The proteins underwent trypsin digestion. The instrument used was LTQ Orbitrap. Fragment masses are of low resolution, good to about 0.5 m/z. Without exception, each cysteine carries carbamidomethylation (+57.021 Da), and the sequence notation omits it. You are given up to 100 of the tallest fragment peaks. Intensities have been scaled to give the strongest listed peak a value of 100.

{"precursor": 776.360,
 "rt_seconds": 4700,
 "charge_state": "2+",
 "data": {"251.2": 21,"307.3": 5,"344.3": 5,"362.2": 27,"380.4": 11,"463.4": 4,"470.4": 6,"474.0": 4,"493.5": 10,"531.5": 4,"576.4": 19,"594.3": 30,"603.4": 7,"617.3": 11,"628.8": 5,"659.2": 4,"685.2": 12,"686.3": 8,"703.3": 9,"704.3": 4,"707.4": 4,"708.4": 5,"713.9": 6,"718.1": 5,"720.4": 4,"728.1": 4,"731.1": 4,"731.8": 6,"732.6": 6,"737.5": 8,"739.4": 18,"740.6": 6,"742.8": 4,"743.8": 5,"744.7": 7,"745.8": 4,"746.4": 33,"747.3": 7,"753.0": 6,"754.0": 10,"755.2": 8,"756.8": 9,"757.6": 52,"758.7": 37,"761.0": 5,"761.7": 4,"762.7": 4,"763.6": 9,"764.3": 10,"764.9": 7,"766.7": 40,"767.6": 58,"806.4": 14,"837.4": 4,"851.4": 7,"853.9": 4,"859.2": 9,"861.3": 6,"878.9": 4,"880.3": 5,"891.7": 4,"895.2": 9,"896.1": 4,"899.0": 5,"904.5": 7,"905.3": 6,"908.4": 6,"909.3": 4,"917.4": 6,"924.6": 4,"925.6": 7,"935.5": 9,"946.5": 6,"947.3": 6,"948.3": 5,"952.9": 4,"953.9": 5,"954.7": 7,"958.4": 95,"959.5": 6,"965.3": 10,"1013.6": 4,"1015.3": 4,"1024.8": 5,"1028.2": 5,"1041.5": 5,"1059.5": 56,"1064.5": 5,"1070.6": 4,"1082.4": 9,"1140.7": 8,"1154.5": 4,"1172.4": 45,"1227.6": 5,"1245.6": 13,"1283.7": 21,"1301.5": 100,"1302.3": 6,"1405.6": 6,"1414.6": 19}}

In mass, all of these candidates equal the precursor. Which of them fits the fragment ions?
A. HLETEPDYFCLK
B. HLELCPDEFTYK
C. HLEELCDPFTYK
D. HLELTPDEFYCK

D, i.e. HLELTPDEFYCK. Matched b and y ions by option: 9 for A, 11 for B, 8 for C and 21 for D.

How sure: high, 99%
Assigned peaks: 1301.5 (y10), 958.4 (y7), 767.6 (parent-18^2), 1059.5 (y8), 1172.4 (y9), 746.4 (y5), 594.3 (b5), 362.2 (b3-18), 1283.7 (y10-18), 251.2 (b2), 576.4 (b5-18), 1414.6 (y11), 806.4 (b7), 1245.6 (b10), 380.4 (b3), 617.3 (y4), 493.5 (b4), 935.5 (b8), 703.3 (b11^2), 1082.4 (b9), 747.3 (y5 isotope), 959.5 (y7 isotope), 861.3 (y6), 917.4 (b8-18), 1405.6 (b11), 307.3 (y2), 1064.5 (b9-18), 1041.5 (y8-18), 1227.6 (b10-18), 1154.5 (y9-18)